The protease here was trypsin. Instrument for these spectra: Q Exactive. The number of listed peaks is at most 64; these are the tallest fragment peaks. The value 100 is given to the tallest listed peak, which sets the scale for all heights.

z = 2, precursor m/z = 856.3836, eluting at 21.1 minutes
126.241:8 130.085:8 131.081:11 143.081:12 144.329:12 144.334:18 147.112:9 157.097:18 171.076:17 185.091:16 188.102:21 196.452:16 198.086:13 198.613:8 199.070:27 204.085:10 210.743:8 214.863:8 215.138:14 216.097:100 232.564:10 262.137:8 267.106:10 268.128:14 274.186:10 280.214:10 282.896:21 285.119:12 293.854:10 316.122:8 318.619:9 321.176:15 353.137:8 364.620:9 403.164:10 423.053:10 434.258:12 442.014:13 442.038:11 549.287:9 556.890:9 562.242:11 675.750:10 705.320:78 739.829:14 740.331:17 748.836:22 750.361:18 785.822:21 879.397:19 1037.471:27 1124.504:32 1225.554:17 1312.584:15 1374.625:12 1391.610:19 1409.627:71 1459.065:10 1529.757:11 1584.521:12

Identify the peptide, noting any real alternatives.
- NTSPSTSSAENSDLSSK	confident, 99%

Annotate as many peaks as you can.
y1 at 147.112, y3 at 321.176, y4 at 434.258, y5 at 549.287, y7 at 750.361, y8 at 879.397, y10 at 1037.471, y11 at 1124.504, y12 at 1225.554, y13 at 1312.584, y14 at 1409.627, y14++ at 705.320, y15++ at 748.836, b2 at 216.097, y1-NH3 at 130.085, y15-H2O++ at 739.829, y15-NH3++ at 740.331, b2-H2O at 198.086, b2-NH3 at 199.070, b3-H2O at 285.119, a2 at 188.102, int SP-CO at 157.097, int SP at 185.091